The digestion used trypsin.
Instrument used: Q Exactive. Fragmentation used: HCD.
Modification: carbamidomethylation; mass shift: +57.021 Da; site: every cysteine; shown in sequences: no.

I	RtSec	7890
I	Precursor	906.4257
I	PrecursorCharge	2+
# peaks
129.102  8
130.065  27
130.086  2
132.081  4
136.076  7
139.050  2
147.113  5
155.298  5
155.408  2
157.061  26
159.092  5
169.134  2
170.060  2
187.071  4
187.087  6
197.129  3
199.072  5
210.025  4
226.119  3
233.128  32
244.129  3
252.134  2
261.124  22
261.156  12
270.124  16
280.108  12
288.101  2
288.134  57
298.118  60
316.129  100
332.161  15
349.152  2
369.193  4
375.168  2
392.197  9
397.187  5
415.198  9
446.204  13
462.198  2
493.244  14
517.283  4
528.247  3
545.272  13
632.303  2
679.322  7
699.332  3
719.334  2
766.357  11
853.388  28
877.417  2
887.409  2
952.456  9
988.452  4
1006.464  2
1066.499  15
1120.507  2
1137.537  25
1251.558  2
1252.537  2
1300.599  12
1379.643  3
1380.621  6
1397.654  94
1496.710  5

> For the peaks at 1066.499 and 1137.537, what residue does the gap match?
The spacing of 71.038 matches alanine (A), whose residue mass is 71.037.

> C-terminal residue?
K, lysine.

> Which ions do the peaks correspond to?
147.113 y1
261.156 y2
392.197 y3
493.244 y4
679.322 y5
766.357 y6
853.388 y7
952.456 y8
1066.499 y9
1137.537 y10
1300.599 y11
1397.654 y12
699.332 y12²⁺
1496.710 y13
316.129 b2
415.198 b3
129.102 y1-H2O
130.086 y1-NH3
244.129 y2-NH3
375.168 y3-NH3
1120.507 y10-NH3
1379.643 y12-H2O
1380.621 y12-NH3
298.118 b2-H2O
397.187 b3-H2O
288.134 a2
169.134 internal VP-CO
197.129 internal VP
233.128 internal PY-CO
261.124 internal PY
332.161 internal PYA
349.152 internal YAN
446.204 internal PYAN
462.198 internal SSWT
545.272 internal PYANV
632.303 internal PYANVS
136.076 imm Y
159.092 imm W

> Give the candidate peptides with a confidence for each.
1. EWVPYANVSSWTMNK | 0.99